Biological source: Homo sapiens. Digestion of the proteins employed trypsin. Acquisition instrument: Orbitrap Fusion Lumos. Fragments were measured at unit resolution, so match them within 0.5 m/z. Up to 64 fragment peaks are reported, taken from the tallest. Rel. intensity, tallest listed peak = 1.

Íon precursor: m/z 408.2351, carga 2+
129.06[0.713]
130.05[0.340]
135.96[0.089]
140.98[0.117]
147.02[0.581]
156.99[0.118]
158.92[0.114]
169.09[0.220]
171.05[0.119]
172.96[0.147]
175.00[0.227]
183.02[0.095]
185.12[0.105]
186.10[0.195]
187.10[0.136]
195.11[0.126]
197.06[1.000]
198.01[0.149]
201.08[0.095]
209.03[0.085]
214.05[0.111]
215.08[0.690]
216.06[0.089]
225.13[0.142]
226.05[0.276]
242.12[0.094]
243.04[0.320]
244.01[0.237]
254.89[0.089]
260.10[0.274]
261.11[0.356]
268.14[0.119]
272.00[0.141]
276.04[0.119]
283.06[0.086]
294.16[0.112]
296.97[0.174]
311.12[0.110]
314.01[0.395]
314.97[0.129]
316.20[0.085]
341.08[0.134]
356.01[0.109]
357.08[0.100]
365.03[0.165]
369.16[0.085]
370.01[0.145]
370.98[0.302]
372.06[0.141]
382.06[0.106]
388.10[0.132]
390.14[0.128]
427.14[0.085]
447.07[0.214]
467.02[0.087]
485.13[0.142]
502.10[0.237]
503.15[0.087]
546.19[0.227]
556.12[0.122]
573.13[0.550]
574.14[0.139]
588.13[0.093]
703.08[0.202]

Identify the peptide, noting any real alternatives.
ELANQLK
Confidence in the match: 0.99

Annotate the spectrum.
y(1) 147.02
y(2) 260.10
y(3) 388.10
y(4) 502.10
y(5) 573.13
b(2) 243.04
b(3) 314.01
b(5) 556.12
y(1)-18 129.06
y(2)-18 242.12
y(4)-17 485.13
a(2) 215.08
y(4) isotope 503.15
y(5) isotope 574.14

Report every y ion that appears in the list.
y1, y2, y3, y4 and y5.